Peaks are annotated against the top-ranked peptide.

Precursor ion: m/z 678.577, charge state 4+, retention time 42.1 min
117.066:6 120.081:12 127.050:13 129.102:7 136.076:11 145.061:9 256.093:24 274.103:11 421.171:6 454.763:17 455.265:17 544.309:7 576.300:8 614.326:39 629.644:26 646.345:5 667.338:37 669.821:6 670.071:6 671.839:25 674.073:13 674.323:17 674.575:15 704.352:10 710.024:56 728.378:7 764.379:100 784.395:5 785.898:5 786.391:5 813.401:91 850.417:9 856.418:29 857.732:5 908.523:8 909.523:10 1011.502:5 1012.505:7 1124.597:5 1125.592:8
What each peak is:
117.066,a2
120.081,immonium F
127.050,b2-H2O
136.076,immonium Y
145.061,b2
256.093,b3-H2O
274.103,b3
421.171,b4
576.300,y16(3+)
614.326,y12(2+)
629.644,y17(3+)
667.338,y18(3+)
671.839,y13(2+)
674.073,prec-H2O(4+)
674.323,prec-NH3(4+)
674.575,prec-NH3(4+) iso1
710.024,y19(3+)
728.378,y14(2+)
764.379,y20(3+)
784.395,y8
785.898,y15(2+)
813.401,y21(3+)
856.418,y22(3+)
Rank 1: GSEFYQLC[+57.0215]RDLDSSLRPSSSPGPR (0.99)
Mods: carbamidomethylation on C8 | Theoretical neutral mass: 2710.2769 Da | Neutral mass: 2710.279 Da | Residues whose order the peaks leave open: G1-S2, S13-R16, P17-R24

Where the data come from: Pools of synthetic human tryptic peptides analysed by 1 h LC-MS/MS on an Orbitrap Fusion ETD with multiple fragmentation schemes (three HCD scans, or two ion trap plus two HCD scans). Fragmented by HCD. Origin: chemical peptide synthesis.